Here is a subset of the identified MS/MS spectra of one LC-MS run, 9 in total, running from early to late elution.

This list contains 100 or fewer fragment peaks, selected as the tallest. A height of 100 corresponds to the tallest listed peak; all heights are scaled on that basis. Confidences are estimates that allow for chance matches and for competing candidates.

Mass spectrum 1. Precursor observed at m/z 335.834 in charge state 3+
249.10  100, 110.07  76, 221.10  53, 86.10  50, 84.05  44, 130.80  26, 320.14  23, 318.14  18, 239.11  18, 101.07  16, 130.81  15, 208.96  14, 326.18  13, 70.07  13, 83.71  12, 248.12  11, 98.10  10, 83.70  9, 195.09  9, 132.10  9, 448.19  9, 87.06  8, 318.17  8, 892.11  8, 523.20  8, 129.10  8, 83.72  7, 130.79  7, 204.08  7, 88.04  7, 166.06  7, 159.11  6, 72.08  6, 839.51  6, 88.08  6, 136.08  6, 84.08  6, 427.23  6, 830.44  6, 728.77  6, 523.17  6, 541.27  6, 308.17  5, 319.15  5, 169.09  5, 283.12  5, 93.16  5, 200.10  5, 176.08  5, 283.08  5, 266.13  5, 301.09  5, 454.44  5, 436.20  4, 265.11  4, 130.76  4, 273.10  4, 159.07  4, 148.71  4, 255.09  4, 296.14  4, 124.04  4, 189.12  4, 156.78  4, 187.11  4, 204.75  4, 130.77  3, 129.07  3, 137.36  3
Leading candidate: QHAQNTHGL
Est. probability: 0.99
Bonds covered: 7 of 8; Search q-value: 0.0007; Protein's organism: Homo sapiens; Neutral mass: 1004.480 Da
Peak annotations: 84.05: imm(Q-NH3) | 86.10: imm(L/I) | 87.06: imm(N) | 101.07: a1 | 110.07: imm(H) | 132.10: y1 | 169.09: b3^2 | 189.12: y2 | 195.09: internal-HG | 200.10: internal-AQ | 221.10: internal-TH-H2O | 239.11: internal-TH | 248.12: b2-H2O | 249.10: b2-NH3 | 266.13: b2 | 296.14: internal-THG | 308.17: y3-H2O | 319.15: b3-H2O | 320.14: b3-NH3 | 326.18: y3 | 427.23: y4 | 448.19: b4-NH3 | 541.27: y5

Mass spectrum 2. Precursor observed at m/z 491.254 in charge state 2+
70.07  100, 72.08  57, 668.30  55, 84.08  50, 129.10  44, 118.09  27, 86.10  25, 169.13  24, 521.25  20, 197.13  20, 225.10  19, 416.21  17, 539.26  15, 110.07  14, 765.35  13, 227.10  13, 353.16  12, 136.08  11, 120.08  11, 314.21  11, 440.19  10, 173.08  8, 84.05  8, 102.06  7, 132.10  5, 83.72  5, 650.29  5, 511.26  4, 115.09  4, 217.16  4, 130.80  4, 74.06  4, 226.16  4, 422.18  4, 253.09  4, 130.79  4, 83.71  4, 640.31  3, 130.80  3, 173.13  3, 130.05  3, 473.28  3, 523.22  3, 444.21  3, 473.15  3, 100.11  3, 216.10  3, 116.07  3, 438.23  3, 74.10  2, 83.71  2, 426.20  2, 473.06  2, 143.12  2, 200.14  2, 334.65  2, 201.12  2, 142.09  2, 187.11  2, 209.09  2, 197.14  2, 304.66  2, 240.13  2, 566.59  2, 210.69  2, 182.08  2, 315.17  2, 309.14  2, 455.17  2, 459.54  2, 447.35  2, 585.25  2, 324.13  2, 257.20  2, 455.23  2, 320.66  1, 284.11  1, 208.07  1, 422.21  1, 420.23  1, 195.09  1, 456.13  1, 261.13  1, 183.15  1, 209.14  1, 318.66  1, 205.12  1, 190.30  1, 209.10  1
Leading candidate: SHQSVEPVV
Est. probability: 0.99
Bonds covered: 7 of 8; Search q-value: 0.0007; Protein's organism: Homo sapiens; Neutral mass: 980.493 Da
Peak annotations: 70.07: imm(P) | 72.08: imm(V) | 84.05: imm(E-H2O) | 102.06: imm(E) | 110.07: imm(H) | 118.09: y1 | 169.13: internal-PV-CO | 187.11: internal-SV | 197.13: internal-PV | 209.09: internal-EP-H2O | 216.10: internal-QS | 217.16: y2 | 225.10: b2 | 227.10: internal-EP | 261.13: b5-H2O^2 | 314.21: y3 | 315.17: internal-QSV | 334.65: b6^2 | 353.16: b3 | 422.18: b4-H2O | 440.19: b4 | 444.21: internal-QSVE | 511.26: a5 | 521.25: b5-H2O | 539.26: b5 | 640.31: a6 | 650.29: b6-H2O | 668.30: b6 | 765.35: b7

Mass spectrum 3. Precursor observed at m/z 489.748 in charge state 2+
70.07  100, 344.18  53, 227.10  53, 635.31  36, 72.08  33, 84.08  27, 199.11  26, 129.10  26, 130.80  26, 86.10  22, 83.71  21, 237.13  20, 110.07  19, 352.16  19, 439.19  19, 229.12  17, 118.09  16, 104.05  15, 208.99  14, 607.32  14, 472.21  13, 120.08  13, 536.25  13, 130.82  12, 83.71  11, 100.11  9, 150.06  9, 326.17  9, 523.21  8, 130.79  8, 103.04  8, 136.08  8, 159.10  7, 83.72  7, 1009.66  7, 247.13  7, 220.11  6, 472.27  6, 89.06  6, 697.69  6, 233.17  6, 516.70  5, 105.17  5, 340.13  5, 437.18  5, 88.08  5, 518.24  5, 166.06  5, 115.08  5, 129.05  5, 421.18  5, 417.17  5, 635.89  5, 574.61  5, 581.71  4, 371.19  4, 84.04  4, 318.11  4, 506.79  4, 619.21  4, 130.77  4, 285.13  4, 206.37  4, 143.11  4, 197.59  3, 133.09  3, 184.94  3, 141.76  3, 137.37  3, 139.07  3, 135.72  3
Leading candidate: VHDSPVPEV
Est. probability: 0.99
Bonds covered: 7 of 8; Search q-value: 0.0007; Protein's organism: Homo sapiens; Neutral mass: 977.481 Da
Peak annotations: 70.07: imm(P) | 72.08: imm(V) | 84.04: imm(E-H2O) | 110.07: imm(H) | 118.09: y1 | 199.11: internal-PE-CO | 227.10: internal-PE | 229.12: y2-H2O | 237.13: b2 | 247.13: y2 | 326.17: y3-H2O | 340.13: internal-HDS | 344.18: y3 | 352.16: b3 | 421.18: b4-H2O | 437.18: internal-HDSP | 439.19: b4 | 518.24: b5-H2O | 536.25: b5 | 607.32: a6 | 635.31: b6

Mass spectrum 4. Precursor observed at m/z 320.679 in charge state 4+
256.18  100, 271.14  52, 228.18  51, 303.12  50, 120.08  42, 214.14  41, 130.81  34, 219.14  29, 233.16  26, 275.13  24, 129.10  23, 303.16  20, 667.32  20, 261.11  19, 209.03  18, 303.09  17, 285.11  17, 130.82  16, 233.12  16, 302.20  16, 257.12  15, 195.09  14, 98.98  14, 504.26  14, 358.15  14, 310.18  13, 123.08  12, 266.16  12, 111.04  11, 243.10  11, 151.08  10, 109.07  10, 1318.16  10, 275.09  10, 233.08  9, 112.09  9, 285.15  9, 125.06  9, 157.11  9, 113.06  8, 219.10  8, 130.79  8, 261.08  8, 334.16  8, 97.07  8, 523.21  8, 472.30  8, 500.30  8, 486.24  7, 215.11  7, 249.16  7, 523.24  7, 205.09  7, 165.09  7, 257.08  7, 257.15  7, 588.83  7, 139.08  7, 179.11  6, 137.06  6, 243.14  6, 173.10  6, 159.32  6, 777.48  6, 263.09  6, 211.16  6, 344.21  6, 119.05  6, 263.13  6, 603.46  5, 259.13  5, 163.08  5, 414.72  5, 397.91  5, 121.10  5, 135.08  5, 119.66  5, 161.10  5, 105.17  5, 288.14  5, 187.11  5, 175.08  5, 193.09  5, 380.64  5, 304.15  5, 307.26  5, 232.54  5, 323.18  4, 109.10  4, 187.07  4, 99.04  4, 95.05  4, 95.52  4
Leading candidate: RVPFIYGHKY
Est. probability: 0.99
Bonds covered: 5 of 9; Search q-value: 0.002; Protein's organism: Homo sapiens; Neutral mass: 1278.687 Da
Peak annotations: 112.09: imm(R-NH3) | 120.08: imm(F) | 228.18: a2 | 256.18: b2 | 310.18: y2 | 323.18: internal-GHK | 334.16: y5^2 | 358.15: internal-YGH | 472.30: a4 | 486.24: y4-H2O | 500.30: b4 | 504.26: y4 | 667.32: y5

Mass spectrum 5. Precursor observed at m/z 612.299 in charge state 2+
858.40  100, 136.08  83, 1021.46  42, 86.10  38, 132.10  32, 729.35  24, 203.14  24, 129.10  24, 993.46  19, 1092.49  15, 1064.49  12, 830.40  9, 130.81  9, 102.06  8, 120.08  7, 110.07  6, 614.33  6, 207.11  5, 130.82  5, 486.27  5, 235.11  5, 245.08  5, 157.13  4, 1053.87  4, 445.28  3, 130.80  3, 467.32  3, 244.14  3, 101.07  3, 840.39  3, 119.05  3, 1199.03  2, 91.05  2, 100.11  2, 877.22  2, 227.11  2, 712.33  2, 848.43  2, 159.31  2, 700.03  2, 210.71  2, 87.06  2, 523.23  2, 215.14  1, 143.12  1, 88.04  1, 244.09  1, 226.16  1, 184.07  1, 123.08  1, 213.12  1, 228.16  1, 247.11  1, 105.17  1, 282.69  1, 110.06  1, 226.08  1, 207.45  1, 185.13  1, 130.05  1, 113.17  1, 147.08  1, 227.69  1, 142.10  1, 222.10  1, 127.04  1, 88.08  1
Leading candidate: SRLEQDEYAL
Est. probability: 0.99
Bonds covered: 7 of 9; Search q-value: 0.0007; Protein's organism: Homo sapiens; Neutral mass: 1222.583 Da
Peak annotations: 86.10: imm(L/I) | 88.04: imm(D) | 101.07: imm(Q) | 102.06: imm(E) | 132.10: y1 | 136.08: imm(Y) | 185.13: y2-H2O | 203.14: y2 | 207.11: internal-YA-CO | 227.11: b2-NH3 | 235.11: internal-YA | 244.09: internal-QD | 244.14: b2 | 245.08: internal-DE | 486.27: b4 | 614.33: b5 | 712.33: b6-NH3 | 729.35: b6 | 830.40: a7 | 840.39: b7-H2O | 858.40: b7 | 993.46: a8 | 1021.46: b8 | 1064.49: a9 | 1092.49: b9

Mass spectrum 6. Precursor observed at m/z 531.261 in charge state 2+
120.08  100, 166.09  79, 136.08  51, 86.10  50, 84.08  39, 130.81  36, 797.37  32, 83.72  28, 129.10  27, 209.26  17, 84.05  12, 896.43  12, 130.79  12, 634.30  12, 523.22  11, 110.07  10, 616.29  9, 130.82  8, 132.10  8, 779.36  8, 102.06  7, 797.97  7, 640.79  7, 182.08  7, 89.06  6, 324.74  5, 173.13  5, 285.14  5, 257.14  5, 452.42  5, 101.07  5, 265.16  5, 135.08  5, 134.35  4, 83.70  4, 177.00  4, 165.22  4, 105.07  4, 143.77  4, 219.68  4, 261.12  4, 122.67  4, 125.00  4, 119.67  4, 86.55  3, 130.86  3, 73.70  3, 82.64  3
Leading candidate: KSTTESYVF
Est. probability: 0.90
Bonds covered: 3 of 8; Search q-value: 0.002; Protein's organism: Homo sapiens; Neutral mass: 1060.507 Da
Peak annotations: 84.05: imm(E-H2O) | 84.08: imm(K-NH3) | 102.06: imm(E) | 120.08: imm(F) | 136.08: imm(Y) | 166.09: y1 | 265.16: y2 | 616.29: b6-H2O | 634.30: b6 | 779.36: b7-H2O | 797.37: b7 | 896.43: b8

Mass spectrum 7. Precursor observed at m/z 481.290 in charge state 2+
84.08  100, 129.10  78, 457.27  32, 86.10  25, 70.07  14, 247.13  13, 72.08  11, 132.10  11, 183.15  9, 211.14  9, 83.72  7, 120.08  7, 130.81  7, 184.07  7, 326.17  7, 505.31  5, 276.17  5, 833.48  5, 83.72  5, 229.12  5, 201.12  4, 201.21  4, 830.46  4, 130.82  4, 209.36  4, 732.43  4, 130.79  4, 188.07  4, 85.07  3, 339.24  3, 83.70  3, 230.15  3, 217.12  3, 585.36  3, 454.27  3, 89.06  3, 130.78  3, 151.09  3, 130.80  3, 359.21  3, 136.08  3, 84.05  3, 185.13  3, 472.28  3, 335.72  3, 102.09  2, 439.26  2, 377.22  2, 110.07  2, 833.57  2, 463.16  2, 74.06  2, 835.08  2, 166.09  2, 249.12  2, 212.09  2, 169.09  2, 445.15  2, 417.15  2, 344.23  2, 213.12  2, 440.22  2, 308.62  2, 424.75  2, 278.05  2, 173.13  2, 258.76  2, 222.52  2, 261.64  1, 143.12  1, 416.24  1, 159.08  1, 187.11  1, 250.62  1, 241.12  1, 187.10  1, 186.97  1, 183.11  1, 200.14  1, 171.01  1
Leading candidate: KTFKPIDL
Est. probability: 0.99
Bonds covered: 6 of 7; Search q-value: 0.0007; Protein's organism: Homo sapiens; Neutral mass: 960.565 Da
Peak annotations: 70.07: imm(P) | 74.06: imm(T) | 84.08: imm(K-NH3) | 86.10: imm(L/I) | 120.08: imm(F) | 132.10: y1 | 213.12: b2-NH3 | 229.12: y2-H2O | 230.15: b2 | 247.13: y2 | 326.17: internal-PID | 339.24: internal-KPI | 359.21: b3-H2O | 377.22: b3 | 439.26: y4-H2O | 454.27: internal-KPID | 457.27: y4 | 472.28: parent-H2O^2 | 505.31: b4 | 585.36: y5 | 732.43: y6 | 833.48: y7

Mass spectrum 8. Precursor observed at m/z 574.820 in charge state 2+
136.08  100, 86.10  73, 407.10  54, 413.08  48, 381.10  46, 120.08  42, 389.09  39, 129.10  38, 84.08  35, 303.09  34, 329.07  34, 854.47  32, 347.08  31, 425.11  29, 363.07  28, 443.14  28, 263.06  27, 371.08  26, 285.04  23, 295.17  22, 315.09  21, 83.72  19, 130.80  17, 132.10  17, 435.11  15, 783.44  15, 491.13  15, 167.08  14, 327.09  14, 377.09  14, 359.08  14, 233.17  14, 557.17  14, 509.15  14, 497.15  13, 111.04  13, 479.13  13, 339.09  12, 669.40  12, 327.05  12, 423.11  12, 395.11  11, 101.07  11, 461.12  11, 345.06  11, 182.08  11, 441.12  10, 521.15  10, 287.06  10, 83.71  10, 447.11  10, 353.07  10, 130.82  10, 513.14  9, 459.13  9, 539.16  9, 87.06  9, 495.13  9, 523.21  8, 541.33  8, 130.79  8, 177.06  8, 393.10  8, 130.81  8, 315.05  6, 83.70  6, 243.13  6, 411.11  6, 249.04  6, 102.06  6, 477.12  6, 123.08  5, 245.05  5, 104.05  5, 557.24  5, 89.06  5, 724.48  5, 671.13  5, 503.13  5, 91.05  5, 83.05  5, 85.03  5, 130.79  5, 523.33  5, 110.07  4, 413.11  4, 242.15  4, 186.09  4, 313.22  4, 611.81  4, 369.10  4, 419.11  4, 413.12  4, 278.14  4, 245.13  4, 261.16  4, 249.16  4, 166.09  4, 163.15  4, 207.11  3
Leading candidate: KAIDIQNAYL
Est. probability: 0.99
Bonds covered: 6 of 9; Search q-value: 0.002; Protein's organism: Homo sapiens; Neutral mass: 1147.625 Da
Peak annotations: 84.08: imm(K-NH3) | 86.10: imm(L/I) | 87.06: imm(N) | 101.07: imm(Q) | 132.10: y1 | 136.08: imm(Y) | 295.17: y2 | 313.22: b3 | 523.33: b5-H2O | 541.33: b5 | 669.40: b6 | 783.44: b7 | 854.47: b8

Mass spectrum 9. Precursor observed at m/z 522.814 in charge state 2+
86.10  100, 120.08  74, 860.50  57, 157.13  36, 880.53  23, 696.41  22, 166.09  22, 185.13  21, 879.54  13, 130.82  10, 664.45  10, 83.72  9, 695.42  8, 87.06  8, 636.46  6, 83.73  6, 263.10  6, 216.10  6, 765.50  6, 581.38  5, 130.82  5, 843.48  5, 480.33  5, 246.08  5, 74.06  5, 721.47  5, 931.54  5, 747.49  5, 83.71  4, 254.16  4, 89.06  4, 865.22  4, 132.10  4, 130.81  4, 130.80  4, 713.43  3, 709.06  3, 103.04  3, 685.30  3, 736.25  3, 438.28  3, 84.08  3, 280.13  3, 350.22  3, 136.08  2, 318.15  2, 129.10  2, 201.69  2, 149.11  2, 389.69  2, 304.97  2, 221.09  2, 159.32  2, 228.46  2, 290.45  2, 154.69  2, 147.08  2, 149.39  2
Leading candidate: IAPRILTNF
Est. probability: 0.99
Bonds covered: 6 of 8; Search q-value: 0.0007; Protein's organism: Homo sapiens; Neutral mass: 1043.613 Da
Peak annotations: 74.06: imm(T) | 86.10: imm(L/I) | 87.06: imm(N) | 120.08: imm(F) | 157.13: a2 | 166.09: y1 | 185.13: b2 | 216.10: internal-TN | 254.16: internal-PR | 263.10: y2-NH3 | 280.13: y2 | 438.28: b4 | 480.33: internal-PRIL | 581.38: internal-PRILT | 636.46: a6 | 664.45: b6 | 695.42: internal-PRILTN | 747.49: b7-H2O | 765.50: b7 | 843.48: y7-NH3 | 860.50: y7 | 879.54: b8 | 931.54: y8

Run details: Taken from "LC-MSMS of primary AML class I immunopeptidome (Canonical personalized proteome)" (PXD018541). The analysed material came from Homo sapiens. About 98 million thawed leukemic blasts were snap-frozen. MHC class I peptides were immunopurified and analysed by label-free LC-MS/MS on a Q Exactive HF, mostly in two technical replicates per sample. Experimental condition: material: leukemic blasts; clinical group: acute myeloid leukemia; extract: MHC class I peptides. Proteolytic digestion was not part of the sample preparation. Instrument for these spectra: Q Exactive HF.